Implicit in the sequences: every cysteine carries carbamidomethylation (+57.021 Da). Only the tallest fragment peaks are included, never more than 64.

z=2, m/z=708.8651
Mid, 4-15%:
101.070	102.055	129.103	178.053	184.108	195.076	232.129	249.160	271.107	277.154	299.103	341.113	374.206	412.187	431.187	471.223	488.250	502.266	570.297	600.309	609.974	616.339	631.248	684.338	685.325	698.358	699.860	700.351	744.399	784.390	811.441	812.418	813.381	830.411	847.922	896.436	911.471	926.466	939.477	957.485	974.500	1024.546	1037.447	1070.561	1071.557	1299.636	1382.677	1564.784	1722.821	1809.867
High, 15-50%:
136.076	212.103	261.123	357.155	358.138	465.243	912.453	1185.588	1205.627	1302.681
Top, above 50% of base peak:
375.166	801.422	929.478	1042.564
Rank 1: NPYLQGQRLDNV (high)
Mods: none | Calculated mass: 1415.7157 Da | Intensity explained: 76% | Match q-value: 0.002 | Protein: Neuroendocrine protein 7B2 (SCG5, P05408) | Residues: 184-195 | Taxon: Homo sapiens | Stretches of unproven order: L9-D10
Annotated peaks:
232.129  y2 +NV
616.339  y5 +RLD
744.399  y6 +Q
801.422  y7 +G
929.478  y8 +Q
465.243  y8^2+
1042.564  y9 +L
1205.627  y10 +Y
1302.681  y11 +P
212.103  b2 +NP
375.166  b3 +Y
488.250  b4 +L
957.485  b8
1299.636  b11 +LDN
784.390  y7-NH3
911.471  y8-H2O
912.453  y8-NH3
1024.546  y9-H2O
195.076  b2-NH3
357.155  b3-H2O
358.138  b3-NH3
471.223  b4-NH3
939.477  b8-H2O
184.108  a2
699.860  precursor-H2O^2+
700.351  precursor-NH3^2+
249.160  YL-CO internal
261.123  PY internal
277.154  YL internal
374.206  PYL internal
502.266  PYLQ internal
101.070  Q immonium
136.076  Y immonium

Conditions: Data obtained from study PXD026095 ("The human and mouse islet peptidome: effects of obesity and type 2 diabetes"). Species listed for the study: Homo sapiens and Mus musculus. Digestion protocol: none (no protease). Recorded on Q Exactive.